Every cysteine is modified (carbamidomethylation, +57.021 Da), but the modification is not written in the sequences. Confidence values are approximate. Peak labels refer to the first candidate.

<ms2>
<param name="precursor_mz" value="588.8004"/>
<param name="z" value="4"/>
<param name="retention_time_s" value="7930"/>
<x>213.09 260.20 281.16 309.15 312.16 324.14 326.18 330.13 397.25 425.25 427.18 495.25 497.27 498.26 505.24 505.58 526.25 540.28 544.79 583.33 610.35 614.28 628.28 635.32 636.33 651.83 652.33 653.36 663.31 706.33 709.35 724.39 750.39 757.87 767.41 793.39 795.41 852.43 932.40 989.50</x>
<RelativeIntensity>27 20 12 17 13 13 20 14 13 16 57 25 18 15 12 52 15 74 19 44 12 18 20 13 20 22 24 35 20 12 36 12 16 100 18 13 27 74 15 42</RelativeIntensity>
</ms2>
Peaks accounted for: {"260.20": "y2", "397.25": "y3", "583.33": "y4", "795.41": "y6", "852.43": "y7", "989.50": "y8", "495.25": "y8^2", "544.79": "y9^2", "651.83": "y11^2", "709.35": "y12^2", "757.87": "y13^2", "505.58": "y13^3", "793.39": "y14^2", "326.18": "b3", "425.25": "b4", "540.28": "b5", "653.36": "b6", "767.41": "b7", "309.15": "b3-NH3", "636.33": "b6-NH3", "213.09": "int(PD)", "312.16": "int(PDV)", "324.14": "int(WH)", "330.13": "int(DVD)", "427.18": "int(PDVD)", "526.25": "int(PDVDV)", "663.31": "int(PDVDVH)", "652.33": "y11^2 13C"}
Putative peptide: (+43.01)-GPKVDINAPDVDVHGPDWHLK
Reliability: 99%
Mods: carbamylation on the N-terminus
Molecular formula: C105H158N30O32
Calculated mass: 2351.1658 Da
Explained intensity: 83%
Cleavages seen: 15 of 20
Precursor neutral mass: 2351.172 Da

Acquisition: Origin (species): Homo sapiens. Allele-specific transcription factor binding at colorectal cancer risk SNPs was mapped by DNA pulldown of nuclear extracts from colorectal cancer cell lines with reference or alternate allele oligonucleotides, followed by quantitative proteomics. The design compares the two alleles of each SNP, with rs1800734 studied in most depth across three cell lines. Sample details: strain: LoVo. Protease for the digest: trypsin. Dissociation method: HCD.